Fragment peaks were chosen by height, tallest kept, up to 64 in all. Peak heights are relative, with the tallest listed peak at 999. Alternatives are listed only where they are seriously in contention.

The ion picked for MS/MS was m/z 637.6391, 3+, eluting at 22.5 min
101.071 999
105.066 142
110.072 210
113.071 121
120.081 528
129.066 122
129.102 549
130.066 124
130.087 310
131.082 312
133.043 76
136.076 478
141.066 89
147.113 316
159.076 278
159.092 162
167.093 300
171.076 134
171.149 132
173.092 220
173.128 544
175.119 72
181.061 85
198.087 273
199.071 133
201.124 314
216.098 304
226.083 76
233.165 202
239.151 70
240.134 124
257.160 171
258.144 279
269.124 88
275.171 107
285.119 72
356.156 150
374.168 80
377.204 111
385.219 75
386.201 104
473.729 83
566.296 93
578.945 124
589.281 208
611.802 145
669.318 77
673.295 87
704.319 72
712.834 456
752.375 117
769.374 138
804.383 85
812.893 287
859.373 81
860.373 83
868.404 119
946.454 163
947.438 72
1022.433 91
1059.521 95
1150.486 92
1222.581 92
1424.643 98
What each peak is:
ion	m/z
y1 +K	147.113
y2 +Q	275.171
y4 +YQ	566.296
y5 +W	752.375
y6 +H[Carbamidomethyl]	946.454
y6^2	473.729
y7 +L	1059.521
y8^2 +Y	611.802
y9^2 +D	669.318
y10 +S	1424.643
y10^2	712.834
y11^2 +I	769.374
y12^2 +S	812.893
b2 +AS	159.076
b4 +QS	374.168
y1-H2O	129.102
y1-NH3	130.087
y2-H2O	257.160
y2-NH3	258.144
y3-H2O	385.219
y3-NH3	386.201
y10-NH3^2	704.319
y12-NH3^2	804.383
y13-NH3^2	868.404
b2-H2O	141.066
b3-H2O	269.124
b4-H2O	356.156
b9-H2O	947.438
a2	131.082
internal SI-CO	173.128
internal SQ-H2O	198.087
internal SI	201.124
internal SQ	216.098
Imm-Q	101.071
Imm-H	110.072
Imm-Y	136.076
Imm-W	159.092
Best hit: ASQSISDYLH[Carbamidomethyl]WYQQK
Certainty: fairly high, 90%
Mods: carbamidomethylation on H10
Calculated mass: 1909.8959 Da
Precursor error: -0.2 ppm
Intensity explained: 69%
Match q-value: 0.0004
Order not shown by the fragments: A1-S2, Y12-Q13

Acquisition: Protease: trypsin. MS instrument: Q Exactive HF | fragmentation: HCD.